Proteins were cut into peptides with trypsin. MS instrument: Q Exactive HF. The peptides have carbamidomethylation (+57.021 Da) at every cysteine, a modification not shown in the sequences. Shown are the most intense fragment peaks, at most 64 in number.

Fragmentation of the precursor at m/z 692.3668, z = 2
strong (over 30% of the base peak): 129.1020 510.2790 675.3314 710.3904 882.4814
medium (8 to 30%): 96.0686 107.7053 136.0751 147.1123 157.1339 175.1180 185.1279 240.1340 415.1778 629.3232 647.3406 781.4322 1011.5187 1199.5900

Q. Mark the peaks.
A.
m/z 175.1180: y1 +R
m/z 510.2790: y4 +PHT
m/z 710.3904: y6 +SL
m/z 781.4322: y7 +A
m/z 882.4814: y8 +T
m/z 1011.5187: y9 +E
m/z 1199.5900: y11 +ST
m/z 185.1279: b2 +IA
m/z 157.1339: a2

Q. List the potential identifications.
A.
1. IASTETASLPHTR [very strong]

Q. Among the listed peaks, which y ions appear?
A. y1, y4, y6, y7, y8, y9 and y11.

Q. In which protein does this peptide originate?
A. UBX domain-containing protein (100116516, A0A7M7G387), residues 71 to 83.

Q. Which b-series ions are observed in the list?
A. b2.

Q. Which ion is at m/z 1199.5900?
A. m/z 1199.5900 is identified as y11, representing the last 11 residues (STETASLPHTR), charge 1+.